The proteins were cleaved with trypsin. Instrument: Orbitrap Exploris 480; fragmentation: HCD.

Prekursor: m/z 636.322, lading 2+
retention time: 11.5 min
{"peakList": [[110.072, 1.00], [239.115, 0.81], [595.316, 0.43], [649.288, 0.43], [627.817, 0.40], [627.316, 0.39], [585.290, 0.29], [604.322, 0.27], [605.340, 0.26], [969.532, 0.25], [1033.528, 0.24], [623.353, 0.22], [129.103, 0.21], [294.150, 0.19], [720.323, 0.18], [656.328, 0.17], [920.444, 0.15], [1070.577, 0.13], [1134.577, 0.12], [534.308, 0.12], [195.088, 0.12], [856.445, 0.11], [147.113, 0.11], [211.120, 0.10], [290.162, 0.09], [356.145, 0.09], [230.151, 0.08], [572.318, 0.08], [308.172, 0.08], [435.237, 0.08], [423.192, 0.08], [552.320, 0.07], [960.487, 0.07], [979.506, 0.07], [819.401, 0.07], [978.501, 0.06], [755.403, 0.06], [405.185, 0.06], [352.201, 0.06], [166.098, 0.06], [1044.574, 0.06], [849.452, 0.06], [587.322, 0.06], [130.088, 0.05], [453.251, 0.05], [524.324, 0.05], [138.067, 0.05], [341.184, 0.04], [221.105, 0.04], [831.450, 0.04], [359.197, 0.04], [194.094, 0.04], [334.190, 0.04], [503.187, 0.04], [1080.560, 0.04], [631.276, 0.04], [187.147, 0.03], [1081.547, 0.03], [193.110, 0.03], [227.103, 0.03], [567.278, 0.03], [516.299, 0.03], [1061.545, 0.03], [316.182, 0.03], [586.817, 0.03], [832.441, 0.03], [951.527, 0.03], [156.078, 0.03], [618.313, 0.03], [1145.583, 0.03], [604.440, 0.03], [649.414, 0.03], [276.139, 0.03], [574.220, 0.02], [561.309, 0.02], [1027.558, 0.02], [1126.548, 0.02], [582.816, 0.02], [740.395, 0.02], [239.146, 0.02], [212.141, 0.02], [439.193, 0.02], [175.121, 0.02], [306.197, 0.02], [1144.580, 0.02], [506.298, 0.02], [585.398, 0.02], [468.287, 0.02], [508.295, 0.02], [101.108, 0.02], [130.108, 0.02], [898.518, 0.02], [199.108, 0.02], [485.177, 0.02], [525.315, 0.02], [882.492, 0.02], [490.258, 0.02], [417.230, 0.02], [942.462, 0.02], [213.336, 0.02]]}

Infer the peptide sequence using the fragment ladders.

Precursor m/z 636.322, charge 2+, neutral mass 1270.629 Da.

The y ions, taken from the C-terminus, build up from water plus a proton (19.018):
y1 147.113: +128.095 = K
y2 294.150: +147.037 = M(+15.99)
y3 423.192: +129.042 = E
y5 649.288: +226.096 = possibly E + P (order not shown)
y6 720.323: +71.035 = A
y7 819.401: +99.078 = V
y8 920.444: +101.043 = T
y9 1033.528: +113.084 = L/I
y10 1134.577: +101.049 = T
Spacing between the final y ion and MH+: 137.06 = H

b series, reading in from the N-terminus, initial value a proton (1.007):
b2 239.115: +238.108 = possibly H + T (order not shown)
b3 352.201: +113.086 = L/I
b4 453.251: +101.050 = T
b5 552.320: +99.069 = V
b6 623.353: +71.033 = A
b8 849.452: +226.099 = possibly E + P (order not shown)
b9 978.501: +129.049 = E
Difference between MH+ less water and the last b ion: 275.13 = possibly F + Q, or K + M(+15.99) (order not shown)

That gives HTLTVA(226.099 Da)EM[Oxidation]K; these steps do not settle the rest. I and L are not distinguished.

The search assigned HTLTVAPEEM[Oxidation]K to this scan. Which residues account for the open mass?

226.099 Da is PE, whose residues add up to 226.095.
Calculated mass 1270.623 Da; observed 1270.629 Da.

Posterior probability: 99%
What each peak is: 101.11 [immonium K], 110.07 [immonium H], 129.10 [y1-H2O+], 130.09 [y1-NH3+], 130.11 [y1-H2O+ 13C], 147.11 [y1+], 199.11 [PE-CO internal], 211.12 [a2+], 221.11 [b2-H2O+], 227.10 [PE internal], 230.15 [y2-CH4SO+], 239.12 [b2+], 276.14 [y2-H2O+], 294.15 [y2+], 334.19 [b3-H2O+], 352.20 [b3+], 356.15 [PEE internal], 359.20 [y3-CH4SO+], 405.19 [y3-H2O+], 423.19 [y3+], 435.24 [b4-H2O+], 453.25 [b4+], 503.19 [PEEM[Oxidation] internal], 524.32 [a5+], 534.31 [b5-H2O+], 552.32 [b5+], 585.29 [y5-CH4SO+], 604.32 [prec-CH4SO++], 605.34 [b6-H2O+], 623.35 [b6+], 627.32 [prec-H2O++], 627.82 [prec-NH3++], 631.28 [y5-H2O+], 649.29 [y5+], 656.33 [y6-CH4SO+], 720.32 [y6+], 819.40 [y7+], 831.45 [b8-H2O+], 849.45 [b8+], 856.45 [y8-CH4SO+], 920.44 [y8+], 960.49 [b9-H2O+], 969.53 [y9-CH4SO+], 978.50 [b9+], 979.51 [b9+ 13C], 1033.53 [y9+], 1070.58 [y10-CH4SO+], 1134.58 [y10+]